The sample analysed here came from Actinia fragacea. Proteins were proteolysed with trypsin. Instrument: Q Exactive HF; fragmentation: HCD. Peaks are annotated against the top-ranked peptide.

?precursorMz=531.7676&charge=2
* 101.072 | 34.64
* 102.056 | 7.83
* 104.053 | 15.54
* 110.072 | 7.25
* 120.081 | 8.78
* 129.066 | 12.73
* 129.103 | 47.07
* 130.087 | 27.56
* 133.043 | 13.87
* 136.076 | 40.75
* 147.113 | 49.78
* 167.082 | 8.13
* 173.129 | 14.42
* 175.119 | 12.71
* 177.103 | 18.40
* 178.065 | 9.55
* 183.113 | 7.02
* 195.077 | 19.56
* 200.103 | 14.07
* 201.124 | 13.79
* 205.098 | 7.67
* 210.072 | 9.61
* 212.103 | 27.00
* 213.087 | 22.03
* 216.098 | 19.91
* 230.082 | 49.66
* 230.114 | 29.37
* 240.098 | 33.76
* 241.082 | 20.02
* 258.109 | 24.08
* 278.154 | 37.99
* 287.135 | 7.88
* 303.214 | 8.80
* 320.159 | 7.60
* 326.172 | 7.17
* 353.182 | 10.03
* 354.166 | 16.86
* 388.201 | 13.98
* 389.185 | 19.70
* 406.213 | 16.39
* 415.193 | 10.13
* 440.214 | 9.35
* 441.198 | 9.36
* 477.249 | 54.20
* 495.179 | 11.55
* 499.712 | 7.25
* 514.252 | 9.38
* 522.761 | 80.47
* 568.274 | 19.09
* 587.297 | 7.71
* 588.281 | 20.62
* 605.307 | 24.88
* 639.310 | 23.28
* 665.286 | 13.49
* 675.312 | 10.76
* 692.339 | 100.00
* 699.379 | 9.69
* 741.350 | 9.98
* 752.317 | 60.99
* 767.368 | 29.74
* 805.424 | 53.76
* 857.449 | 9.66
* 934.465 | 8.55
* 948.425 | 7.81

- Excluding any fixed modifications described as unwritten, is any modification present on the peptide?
  None.

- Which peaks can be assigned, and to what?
  - 101.072: a1
- 102.056: imm(E)
- 104.053: imm(M)
- 129.103: y1-H2O
- 130.087: y1-NH3
- 147.113: y1
- 230.114: a2
- 240.098: b2-H2O
- 241.082: b2-NH3
- 258.109: b2
- 303.214: y2
- 353.182: b3-H2O
- 354.166: b3-NH3
- 415.193: int. EER
- 522.761: precursor-H2O(2+)
- 675.312: y5-NH3
- 692.339: y5
- 805.424: y6
- 934.465: y7

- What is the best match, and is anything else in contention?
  {"QELMEERK": "very strong"}

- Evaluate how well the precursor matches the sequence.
  Since the calculated m/z is 531.7660, the error works out to +2.9 ppm.

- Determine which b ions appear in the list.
  b2.

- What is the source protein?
  TATA element modulatory factor-like (LOC116304229, A0A6P8IUD4, Actinia tenebrosa), residues 1351 to 1358.

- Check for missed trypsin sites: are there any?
  Yes; the enzyme missed 1, after R7.